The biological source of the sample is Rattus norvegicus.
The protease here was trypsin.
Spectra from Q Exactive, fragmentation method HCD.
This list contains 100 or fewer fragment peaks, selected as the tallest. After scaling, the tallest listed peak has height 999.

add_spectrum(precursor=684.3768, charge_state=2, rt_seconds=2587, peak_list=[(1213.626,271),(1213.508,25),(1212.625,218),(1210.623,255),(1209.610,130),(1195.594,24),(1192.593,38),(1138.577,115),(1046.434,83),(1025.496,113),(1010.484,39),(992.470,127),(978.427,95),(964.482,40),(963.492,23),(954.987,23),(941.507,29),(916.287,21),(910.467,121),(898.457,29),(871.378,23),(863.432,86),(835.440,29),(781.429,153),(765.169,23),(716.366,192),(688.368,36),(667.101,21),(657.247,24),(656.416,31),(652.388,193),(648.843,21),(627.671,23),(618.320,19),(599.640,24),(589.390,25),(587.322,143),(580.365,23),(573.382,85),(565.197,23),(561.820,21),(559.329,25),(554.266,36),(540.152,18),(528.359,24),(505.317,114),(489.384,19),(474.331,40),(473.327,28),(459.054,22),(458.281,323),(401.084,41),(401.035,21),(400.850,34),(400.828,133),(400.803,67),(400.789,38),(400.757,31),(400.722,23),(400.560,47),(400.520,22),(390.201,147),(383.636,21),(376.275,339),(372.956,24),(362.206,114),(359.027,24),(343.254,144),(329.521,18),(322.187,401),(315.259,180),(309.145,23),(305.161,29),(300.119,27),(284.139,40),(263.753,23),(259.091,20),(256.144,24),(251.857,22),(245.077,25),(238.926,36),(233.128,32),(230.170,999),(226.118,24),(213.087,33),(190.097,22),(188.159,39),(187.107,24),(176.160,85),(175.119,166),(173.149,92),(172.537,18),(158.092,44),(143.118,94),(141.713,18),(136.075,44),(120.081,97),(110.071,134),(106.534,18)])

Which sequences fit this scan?
(tmt)-LDEEFEK(tmt)
Confidence: confident
Other candidates: none

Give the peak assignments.
* 376.275 = y_1
* 505.317 = y_2
* 652.388 = y_3
* 781.429 = y_4
* 910.467 = y_5
* 1025.496 = y_6
* 343.254 = b_1
* 458.281 = b_2
* 587.322 = b_3
* 716.366 = b_4
* 863.432 = b_5
* 992.470 = b_6
* 315.259 = a_1
* 559.329 = a_3
* 688.368 = a_4
* 835.440 = a_5
* 964.482 = a_6
* 120.081 = imm. F
* 230.170 = cleaved tag